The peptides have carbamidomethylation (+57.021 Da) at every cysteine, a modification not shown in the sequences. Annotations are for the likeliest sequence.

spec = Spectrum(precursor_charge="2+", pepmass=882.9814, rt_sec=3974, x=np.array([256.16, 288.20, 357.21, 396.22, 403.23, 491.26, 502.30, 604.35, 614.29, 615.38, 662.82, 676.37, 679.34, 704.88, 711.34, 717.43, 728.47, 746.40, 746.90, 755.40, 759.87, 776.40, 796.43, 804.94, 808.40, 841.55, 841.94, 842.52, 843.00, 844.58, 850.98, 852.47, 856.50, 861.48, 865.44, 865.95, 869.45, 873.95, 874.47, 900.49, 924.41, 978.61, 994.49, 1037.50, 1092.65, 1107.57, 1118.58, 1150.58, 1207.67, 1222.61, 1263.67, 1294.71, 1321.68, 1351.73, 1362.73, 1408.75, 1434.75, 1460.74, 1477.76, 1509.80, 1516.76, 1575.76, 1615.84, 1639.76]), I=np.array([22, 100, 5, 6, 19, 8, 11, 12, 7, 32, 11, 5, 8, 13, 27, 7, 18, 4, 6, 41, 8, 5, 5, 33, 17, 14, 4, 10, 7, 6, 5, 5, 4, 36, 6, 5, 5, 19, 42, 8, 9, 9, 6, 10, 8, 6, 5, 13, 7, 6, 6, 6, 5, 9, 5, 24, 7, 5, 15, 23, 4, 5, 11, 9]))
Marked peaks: 288.20 -> y2, 403.23 -> y3, 502.30 -> y4, 615.38 -> y5, 728.47 -> y6, 841.55 -> y7, 978.61 -> y8, 1092.65 -> y9, 1207.67 -> y10, 604.35 -> y10²⁺, 1294.71 -> y11, 1351.73 -> y12, 676.37 -> y12²⁺, 1408.75 -> y13, 704.88 -> y13²⁺, 1509.80 -> y14, 755.40 -> y14²⁺, 804.94 -> y15²⁺, 256.16 -> b2, 357.21 -> b3, 924.41 -> b9, 1037.50 -> b10, 1150.58 -> b11, 1263.67 -> b12, 1362.73 -> b13, 1477.76 -> b14, 746.40 -> y14-H2O²⁺, 746.90 -> y14-NH3²⁺, 796.43 -> y15-NH3²⁺, 396.22 -> b4-H2O, 1460.74 -> b14-NH3, 874.47 -> p-NH3²⁺
Putative peptide: [+43.0058]-IVTGGSDNHLILVDLR
Posterior probability: 99%
Next best: none
Formula: C76H129N23O25; Theoretical neutral mass: 1763.9530 Da; Precursor mass error: -2.7 ppm; Matched intensity: 65%; Source protein: Serine hydroxymethyltransferase, cytosolic (SHMT1, P34896); Position in protein: 349-364; Precursor neutral mass: 1763.948 Da

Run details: Sample: Homo sapiens. Sample details: strain: BT-474; material: cultured breast cancer cells; extract: full proteome, hydrophilic strong anion exchange fractionation; fraction: 9. Proteins were cut into peptides with trypsin. Note that fragmentation was by HCD.